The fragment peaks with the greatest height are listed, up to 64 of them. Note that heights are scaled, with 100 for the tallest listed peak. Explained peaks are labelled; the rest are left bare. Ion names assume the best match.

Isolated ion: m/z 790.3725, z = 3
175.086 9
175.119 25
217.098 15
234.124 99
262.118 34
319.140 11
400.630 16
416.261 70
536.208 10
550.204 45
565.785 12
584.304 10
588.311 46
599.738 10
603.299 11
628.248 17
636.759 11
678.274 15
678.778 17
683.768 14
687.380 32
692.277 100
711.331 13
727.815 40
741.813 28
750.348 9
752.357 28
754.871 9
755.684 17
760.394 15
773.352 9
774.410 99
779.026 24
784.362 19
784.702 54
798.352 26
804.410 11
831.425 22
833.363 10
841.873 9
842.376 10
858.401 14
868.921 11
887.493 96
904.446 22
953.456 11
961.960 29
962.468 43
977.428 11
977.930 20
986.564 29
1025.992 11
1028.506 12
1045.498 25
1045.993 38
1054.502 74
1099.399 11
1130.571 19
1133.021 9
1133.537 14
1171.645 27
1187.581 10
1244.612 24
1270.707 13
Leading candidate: not identified
Precursor neutral mass: 2368.096 Da

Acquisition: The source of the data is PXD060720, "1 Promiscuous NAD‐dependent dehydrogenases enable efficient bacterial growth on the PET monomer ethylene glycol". The origin of the sample is Paracoccus denitrificans SD1. Experimental condition: material: cells. Proteins were proteolysed with trypsin. Acquisition details: instrument Orbitrap Exploris 480, fragmentation HCD.